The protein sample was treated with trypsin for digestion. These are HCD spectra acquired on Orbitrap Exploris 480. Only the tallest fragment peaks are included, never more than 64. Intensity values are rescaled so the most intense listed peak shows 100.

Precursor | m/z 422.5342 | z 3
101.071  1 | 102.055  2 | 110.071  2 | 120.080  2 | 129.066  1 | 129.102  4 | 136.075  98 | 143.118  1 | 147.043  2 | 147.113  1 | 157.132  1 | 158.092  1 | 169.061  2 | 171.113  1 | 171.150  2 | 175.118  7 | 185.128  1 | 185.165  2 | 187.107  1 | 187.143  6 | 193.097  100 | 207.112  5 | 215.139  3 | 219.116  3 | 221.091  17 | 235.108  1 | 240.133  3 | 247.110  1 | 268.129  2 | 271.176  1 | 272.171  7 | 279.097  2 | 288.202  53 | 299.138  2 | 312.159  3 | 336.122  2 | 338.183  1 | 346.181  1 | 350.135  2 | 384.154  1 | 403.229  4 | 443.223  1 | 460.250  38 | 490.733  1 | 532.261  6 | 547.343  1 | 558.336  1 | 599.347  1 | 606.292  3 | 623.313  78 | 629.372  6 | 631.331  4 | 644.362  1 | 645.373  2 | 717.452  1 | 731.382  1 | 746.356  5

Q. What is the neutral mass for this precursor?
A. 1264.581 Da, obtained as 3 × (m/z − 1.00728).

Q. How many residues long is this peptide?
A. 11 residues.

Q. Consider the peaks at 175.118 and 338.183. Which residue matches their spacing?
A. Difference 163.065, in line with tyrosine (Y) (residue mass 163.063).

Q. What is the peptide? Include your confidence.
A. EGVAYDVGHYR, high

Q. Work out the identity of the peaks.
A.
* 102.055 = a1
* 110.071 = H immonium
* 136.075 = Y immonium
* 158.092 = y1-NH3
* 169.061 = b2-H2O
* 175.118 = y1
* 268.129 = b3-H2O
* 338.183 = y2
* 350.135 = int. AYD
* 490.733 = y8^2
* 532.261 = y4
* 631.331 = y5
* 746.356 = y6

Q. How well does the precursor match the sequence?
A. The theoretical m/z is 422.5352, which gives an error of -2.3 ppm.

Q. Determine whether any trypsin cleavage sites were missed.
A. There are none.

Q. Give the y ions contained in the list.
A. y1, y2, y4, y5, y6 and y8.